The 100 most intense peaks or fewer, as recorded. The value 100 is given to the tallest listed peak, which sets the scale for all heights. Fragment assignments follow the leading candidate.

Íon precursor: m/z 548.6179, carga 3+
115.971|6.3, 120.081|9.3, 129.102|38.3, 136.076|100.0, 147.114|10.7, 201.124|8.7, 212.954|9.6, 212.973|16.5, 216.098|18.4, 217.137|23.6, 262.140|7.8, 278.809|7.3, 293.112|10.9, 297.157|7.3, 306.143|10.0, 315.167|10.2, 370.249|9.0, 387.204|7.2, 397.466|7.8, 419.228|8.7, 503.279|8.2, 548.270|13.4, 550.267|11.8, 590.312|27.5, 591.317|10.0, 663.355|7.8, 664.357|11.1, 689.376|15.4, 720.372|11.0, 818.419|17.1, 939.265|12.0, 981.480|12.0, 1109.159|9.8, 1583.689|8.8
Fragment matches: 262.140 y2+ +KD; 503.279 y4+ +QL; 590.312 y5+ +S; 689.376 y6+ +V; 818.419 y7+ +E; 981.480 y8+ +Y; 387.204 b4+; 550.267 b5+ +Y; 663.355 b6+ +L; 217.137 a2+; 216.098 internal SQ; 293.112 internal YE; 306.143 internal AAY; 315.167 internal VSQ; 419.228 internal LAAY; 136.076 imm(Y); 591.317 y5+ M+1
Match: MLAAYLYEVSQLKD
Probability: 0.99
PTMs: none
Elemental formula: C75H118N16O23S
Theoretical neutral mass: 1642.8276 Da
Precursor error: +2.6 ppm
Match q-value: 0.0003
Order not fixed by the main ion series: M1-A4, Q11-L12, K13-D14

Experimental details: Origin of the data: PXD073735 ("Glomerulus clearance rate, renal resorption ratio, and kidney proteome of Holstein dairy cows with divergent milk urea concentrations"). The sample was sourced from Bos taurus. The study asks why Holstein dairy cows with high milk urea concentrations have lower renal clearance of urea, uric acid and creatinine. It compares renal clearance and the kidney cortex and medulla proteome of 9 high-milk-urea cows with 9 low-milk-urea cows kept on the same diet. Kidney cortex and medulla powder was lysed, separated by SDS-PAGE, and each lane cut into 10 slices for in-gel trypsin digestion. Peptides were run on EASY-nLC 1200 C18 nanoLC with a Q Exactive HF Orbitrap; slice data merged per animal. Recorded for this sample: strain: German Holstein; material: kidney cortex and medulla; medium: total mixed ration, 15% crude protein. enzyme=trypsin. Measurements were performed with Q Exactive HF as the instrument.